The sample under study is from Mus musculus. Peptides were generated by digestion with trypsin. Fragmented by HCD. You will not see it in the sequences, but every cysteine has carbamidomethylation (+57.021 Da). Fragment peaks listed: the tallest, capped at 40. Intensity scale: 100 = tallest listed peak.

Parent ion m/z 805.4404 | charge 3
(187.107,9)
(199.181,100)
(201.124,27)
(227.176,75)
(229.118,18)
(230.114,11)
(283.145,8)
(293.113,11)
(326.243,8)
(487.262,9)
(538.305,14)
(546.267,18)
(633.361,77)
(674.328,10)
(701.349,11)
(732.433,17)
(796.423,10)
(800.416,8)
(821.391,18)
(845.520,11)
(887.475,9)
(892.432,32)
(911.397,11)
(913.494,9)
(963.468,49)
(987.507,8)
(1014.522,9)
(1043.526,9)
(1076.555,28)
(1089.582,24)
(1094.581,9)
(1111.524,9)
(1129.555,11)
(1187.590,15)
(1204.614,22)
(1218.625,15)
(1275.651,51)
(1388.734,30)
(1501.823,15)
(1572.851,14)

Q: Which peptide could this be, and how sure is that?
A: LIVSTQAEALLAQLAAFQHFDK (confidence 99%)

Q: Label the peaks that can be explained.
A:
- y4, 546.27
- y5, 674.33
- y6, 821.39
- y7, 892.43
- y8, 963.47
- y9, 1076.56
- y10, 1204.61
- y11, 1275.65
- y12, 1388.73
- y13, 1501.82
- y14, 1572.85
- y20++, 1094.58
- b2, 227.18
- b3, 326.24
- b9, 913.49
- y10-NH3, 1187.59
- a2, 199.18
- VS internal, 187.11
- TQ internal, 230.11

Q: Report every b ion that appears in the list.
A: b2, b3 and b9.

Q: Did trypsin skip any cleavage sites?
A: It has none.

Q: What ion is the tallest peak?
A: m/z 199.181 = a2; the first 2 residues (LI), charge 1+, minus CO.

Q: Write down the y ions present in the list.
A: y4, y5, y6, y7, y8, y9, y10, y11, y12, y13, y14 and y20.